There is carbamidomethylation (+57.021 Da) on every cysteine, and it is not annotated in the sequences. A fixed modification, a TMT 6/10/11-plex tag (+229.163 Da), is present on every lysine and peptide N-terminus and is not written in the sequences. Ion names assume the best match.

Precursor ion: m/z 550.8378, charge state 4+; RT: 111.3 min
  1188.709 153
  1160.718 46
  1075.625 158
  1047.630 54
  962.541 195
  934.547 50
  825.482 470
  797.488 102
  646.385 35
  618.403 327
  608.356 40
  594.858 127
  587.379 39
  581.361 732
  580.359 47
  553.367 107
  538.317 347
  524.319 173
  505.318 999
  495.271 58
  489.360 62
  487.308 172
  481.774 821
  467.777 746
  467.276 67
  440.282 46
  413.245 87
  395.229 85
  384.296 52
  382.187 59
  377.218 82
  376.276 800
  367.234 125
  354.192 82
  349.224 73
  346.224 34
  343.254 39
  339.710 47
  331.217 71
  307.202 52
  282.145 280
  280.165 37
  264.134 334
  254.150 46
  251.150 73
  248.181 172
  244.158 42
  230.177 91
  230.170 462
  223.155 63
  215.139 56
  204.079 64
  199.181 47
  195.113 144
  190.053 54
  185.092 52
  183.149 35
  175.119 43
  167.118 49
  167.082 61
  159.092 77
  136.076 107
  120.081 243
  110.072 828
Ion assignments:
376.276,y1
505.318,y2
618.403,y3
331.217,b1
581.361,b3
339.710,b4++
825.482,b5
413.245,b5++
962.541,b6
481.774,b6++
1075.625,b7
538.317,b7++
1188.709,b8
594.858,b8++
487.308,y2-H2O
244.158,y2-H2O++
440.282,a2
553.367,a3
797.488,a5
934.547,a6
1047.630,a7
1160.718,a8
167.082,int. PS-H2O
167.118,int. PP-CO
185.092,int. PS
195.113,int. PP
223.155,int. HL-CO
251.150,int. HL
264.134,int. PPS-H2O
282.145,int. PPS
382.187,int. PFH
395.229,int. LPPS
495.271,int. HLPF
608.356,int. PFHLL
110.072,imm H
120.081,imm F
230.170,tag ion
First choice: THLPFHLLPPSLLEK, very high
Chemical formula: C100[13C]8H172N22[15N]2O24; Precursor mass error: +1.6 ppm; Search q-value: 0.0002; Protein match: Sulfotransferase 1C4 (SULT1C4, O75897); Location: 114-128; Protein's organism: Homo sapiens; Order not fixed by the main ion series: H2-L3, P9-L12

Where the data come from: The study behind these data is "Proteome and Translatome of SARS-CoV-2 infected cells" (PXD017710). Sample from Homo sapiens. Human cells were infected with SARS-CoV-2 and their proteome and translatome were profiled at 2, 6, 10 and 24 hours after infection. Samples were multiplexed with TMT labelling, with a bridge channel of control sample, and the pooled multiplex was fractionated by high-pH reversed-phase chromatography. Sample conditions: run type: fraction series; material: cells; fraction: 8. Protease for the digest: trypsin. Instrument: Q Exactive HF; fragmentation: HCD.